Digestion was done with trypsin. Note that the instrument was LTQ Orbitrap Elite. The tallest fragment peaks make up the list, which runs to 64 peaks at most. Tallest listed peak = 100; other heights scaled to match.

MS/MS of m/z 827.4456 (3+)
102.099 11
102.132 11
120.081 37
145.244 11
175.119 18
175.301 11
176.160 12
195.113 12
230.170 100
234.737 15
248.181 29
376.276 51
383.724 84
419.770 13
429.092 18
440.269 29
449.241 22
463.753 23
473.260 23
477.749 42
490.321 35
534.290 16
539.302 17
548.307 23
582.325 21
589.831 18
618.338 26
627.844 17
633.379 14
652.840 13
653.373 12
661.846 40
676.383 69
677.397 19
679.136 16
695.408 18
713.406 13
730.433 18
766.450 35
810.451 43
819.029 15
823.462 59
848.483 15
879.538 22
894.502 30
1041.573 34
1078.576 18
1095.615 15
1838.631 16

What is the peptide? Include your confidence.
{"(+229.16)-NHTLALTDTGSVFAFGENK(+229.16)": "99%"}

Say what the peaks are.
376.276	y(1) +K(+229.16)
490.321	y(2) +N
676.383	y(4) +GE
823.462	y(5) +F
894.502	y(6) +A
1041.573	y(7) +F
582.325	b(3) +(+229.16)-NHT
695.408	b(4) +L
766.450	b(5) +A
383.724	b(5)(2+)
879.538	b(6) +L
440.269	b(6)(2+)
1095.615	b(8) +TD
548.307	b(8)(2+)
677.397	b(4)-18
1078.576	b(8)-17
539.302	b(8)-18(2+)
589.831	b(9)-18(2+)
618.338	b(10)-18(2+)
661.846	b(11)-18(2+)
120.081	Imm-F
230.170	intact tag

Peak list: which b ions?
b3, b4, b5, b6 and b8.

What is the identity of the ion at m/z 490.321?
m/z 490.321 is assigned as y(2), that is, the last 2 residues (NK), charge 1+.